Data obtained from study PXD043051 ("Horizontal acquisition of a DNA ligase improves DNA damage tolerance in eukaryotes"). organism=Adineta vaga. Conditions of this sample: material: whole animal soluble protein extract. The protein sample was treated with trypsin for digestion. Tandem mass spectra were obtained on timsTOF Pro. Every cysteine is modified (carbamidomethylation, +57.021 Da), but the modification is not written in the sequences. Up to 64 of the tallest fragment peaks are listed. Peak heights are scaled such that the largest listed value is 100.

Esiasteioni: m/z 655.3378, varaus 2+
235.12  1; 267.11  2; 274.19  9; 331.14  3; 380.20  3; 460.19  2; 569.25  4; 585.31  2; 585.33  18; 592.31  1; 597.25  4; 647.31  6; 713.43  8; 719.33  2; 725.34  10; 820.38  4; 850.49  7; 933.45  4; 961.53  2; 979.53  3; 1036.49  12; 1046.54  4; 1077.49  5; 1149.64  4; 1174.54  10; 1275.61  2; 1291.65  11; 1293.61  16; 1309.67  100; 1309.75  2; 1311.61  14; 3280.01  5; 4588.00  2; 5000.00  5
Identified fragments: y2+ = 274.19, b3+ = 331.14, int(IEH) = 380.20, b4+ = 460.19, a5+ = 569.25, y5+ = 585.33, b5+ = 597.25, y6+ = 713.43, b6+ = 725.34, y7+ = 850.49, y8-H2O+ = 961.53, y8+ = 979.53, b9+ = 1036.49, y10+ = 1149.64, parent+ = 1309.67
Sequence: CGIEHKPVDVR
Confidence in the match: confident, 99%
Chemical formula: C55H92N18O17S; Theoretical neutral mass: 1308.6609 Da; Explained intensity: 66%; Bond coverage: 6 of 10; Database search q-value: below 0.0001; Neutral mass: 1308.661 Da; Residues whose order the peaks leave open: G2-I3, P7-D9, V10-R11